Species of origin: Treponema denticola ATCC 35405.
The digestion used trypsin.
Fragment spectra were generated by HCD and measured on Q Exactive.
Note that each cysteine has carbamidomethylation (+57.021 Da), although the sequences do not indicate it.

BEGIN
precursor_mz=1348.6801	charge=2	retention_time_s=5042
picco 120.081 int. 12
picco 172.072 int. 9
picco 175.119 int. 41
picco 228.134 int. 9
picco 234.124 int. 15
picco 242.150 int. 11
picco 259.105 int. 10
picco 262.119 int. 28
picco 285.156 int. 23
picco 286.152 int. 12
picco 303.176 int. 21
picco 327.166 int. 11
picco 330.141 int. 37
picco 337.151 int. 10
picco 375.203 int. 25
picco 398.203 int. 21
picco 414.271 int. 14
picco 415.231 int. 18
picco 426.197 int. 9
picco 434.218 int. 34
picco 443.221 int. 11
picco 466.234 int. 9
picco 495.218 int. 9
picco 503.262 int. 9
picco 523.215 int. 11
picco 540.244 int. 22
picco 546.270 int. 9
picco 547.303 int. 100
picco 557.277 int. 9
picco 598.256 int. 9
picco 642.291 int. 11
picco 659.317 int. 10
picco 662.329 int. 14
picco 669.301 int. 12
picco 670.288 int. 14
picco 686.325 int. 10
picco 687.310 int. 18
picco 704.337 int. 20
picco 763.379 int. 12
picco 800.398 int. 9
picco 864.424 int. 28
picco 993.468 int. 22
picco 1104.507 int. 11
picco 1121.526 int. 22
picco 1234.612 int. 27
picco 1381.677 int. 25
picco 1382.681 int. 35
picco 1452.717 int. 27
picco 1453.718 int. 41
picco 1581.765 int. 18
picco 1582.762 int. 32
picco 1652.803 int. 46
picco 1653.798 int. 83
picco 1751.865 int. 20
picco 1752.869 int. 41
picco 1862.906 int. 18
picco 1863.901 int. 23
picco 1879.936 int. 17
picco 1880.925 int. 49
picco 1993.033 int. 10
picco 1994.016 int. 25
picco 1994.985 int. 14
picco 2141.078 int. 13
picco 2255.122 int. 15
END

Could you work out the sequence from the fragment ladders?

The precursor sits at m/z 1348.6801 with charge 2+, so the neutral mass is 2695.346 Da.

y series, reading in from the C-terminus, initial value water plus a proton (19.018):
y1 175.119: +156.101 = R
y2 303.176: +128.057 = Q
y3 434.218: +131.042 = M
y4 547.303: +113.085 = L/I
y5 662.329: +115.026 = D
y6 763.379: +101.050 = T
y7 864.424: +101.045 = T
y8 993.468: +129.044 = E
y9 1121.526: +128.058 = Q
y10 1234.612: +113.086 = L/I
y11 1381.677: +147.065 = F
y12 1452.717: +71.040 = A
y13 1581.765: +129.048 = E
y14 1652.803: +71.038 = A
y15 1751.865: +99.062 = V
y16 1879.936: +128.071 = Q
From the last y ion to the whole peptide (MH+): 816.42 = an open gap

Series: b; read from: N-terminus; start: a proton (1.007):
b(n) 330.141: +329.134 = an open gap
b(n) 443.221: +113.080 = L/I
b(n) 704.337: +261.116 = a gap that could be F + N

The complement of y 1879.936 lies 113.09 from b 704.337: L/I

These steps get as far as [329.134 Da]L[261.116 Da]LQVAEAFLQETTDLMQR, leaving the gaps open. Each L may be isoleucine.

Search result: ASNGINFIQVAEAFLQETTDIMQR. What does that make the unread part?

Gap 329.134 -> ASNG (329.134)
Gap 261.116 -> NF (261.111)
Whole peptide: calculated 2695.328 Da, measured 2695.346.

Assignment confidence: high, 90%
Annotated peaks: y1 at 175.119, y2 at 303.176, y3 at 434.218, y4 at 547.303, y5 at 662.329, y6 at 763.379, y7 at 864.424, y8 at 993.468, y9 at 1121.526, y10 at 1234.612, y11 at 1381.677, y12 at 1452.717, y13 at 1581.765, y14 at 1652.803, y15 at 1751.865, y16 at 1879.936, b4 at 330.141, b5 at 443.221, b7 at 704.337, y2-NH3 at 286.152, y9-NH3 at 1104.507, y16-NH3 at 1862.906, b5-NH3 at 426.197, b6-NH3 at 540.244, b7-H2O at 686.325, b7-NH3 at 687.310, b8-NH3 at 800.398, a5 at 415.231, int(NG) at 172.072, int(IN) at 228.134, int(NF-CO) at 234.124, int(IQ) at 242.150, int(SNG) at 259.105, int(NF) at 262.119, int(NGI) at 285.156, int(INF) at 375.203, int(NFIQ) at 503.262, immonium F at 120.081, y11 iso1 at 1382.681, y12 iso1 at 1453.718, y13 iso1 at 1582.762, y14 iso1 at 1653.798, y15 iso1 at 1752.869, y16-NH3 iso1 at 1863.901